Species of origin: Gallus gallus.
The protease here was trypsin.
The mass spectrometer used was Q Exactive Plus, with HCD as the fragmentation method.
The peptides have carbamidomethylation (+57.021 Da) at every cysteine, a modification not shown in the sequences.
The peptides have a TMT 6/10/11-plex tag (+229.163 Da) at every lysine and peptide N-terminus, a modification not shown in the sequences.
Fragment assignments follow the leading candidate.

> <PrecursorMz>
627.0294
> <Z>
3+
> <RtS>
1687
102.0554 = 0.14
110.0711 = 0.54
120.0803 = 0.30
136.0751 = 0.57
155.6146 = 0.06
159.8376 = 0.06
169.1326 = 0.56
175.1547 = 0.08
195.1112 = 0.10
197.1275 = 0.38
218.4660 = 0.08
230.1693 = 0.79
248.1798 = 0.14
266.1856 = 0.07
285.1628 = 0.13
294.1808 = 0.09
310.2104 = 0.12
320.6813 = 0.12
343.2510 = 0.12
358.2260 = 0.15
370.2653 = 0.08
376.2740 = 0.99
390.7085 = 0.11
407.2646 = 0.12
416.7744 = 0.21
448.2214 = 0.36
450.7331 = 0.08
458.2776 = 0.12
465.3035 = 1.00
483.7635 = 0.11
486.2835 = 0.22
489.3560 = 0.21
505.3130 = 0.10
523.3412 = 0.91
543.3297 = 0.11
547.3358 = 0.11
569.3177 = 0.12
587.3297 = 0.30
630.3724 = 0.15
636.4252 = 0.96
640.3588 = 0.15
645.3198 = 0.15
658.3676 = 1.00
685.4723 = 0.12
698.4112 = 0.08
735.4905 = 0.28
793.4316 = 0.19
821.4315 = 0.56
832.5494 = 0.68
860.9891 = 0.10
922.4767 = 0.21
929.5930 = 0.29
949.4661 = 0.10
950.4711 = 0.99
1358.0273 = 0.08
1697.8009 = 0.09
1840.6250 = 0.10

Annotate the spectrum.
376.2740 [y1], 523.3412 [y2], 636.4252 [y3], 735.4905 [y4], 832.5494 [y5], 416.7744 [y5(2+)], 929.5930 [y6], 465.3035 [y6(2+)], 358.2260 [b1], 486.2835 [b2], 587.3297 [b3], 658.3676 [b4], 821.4315 [b5], 950.4711 [b6], 569.3177 [b3-H2O], 640.3588 [b4-H2O], 630.3724 [a4], 793.4316 [a5], 922.4767 [a6], 169.1326 [internal PV-CO], 195.1112 [internal PP], 197.1275 [internal PV], 294.1808 [internal PPV], 310.2104 [internal PVL], 407.2646 [internal PPVL], 102.0554 [imm E], 120.0803 [imm F], 136.0751 [imm Y], 230.1693 [tag ion]

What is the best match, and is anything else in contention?
QQTAYEPPVLFK - 99%

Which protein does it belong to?
Biosis of lysosomal organelles complex 1 subunit 4 (BLOC1S4, A0A8V0XQL1), residues 190 to 201.

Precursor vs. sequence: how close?
Using the theoretical m/z of 627.0292, one obtains an error of +0.4 ppm.

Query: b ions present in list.
b1, b2, b3, b4, b5 and b6.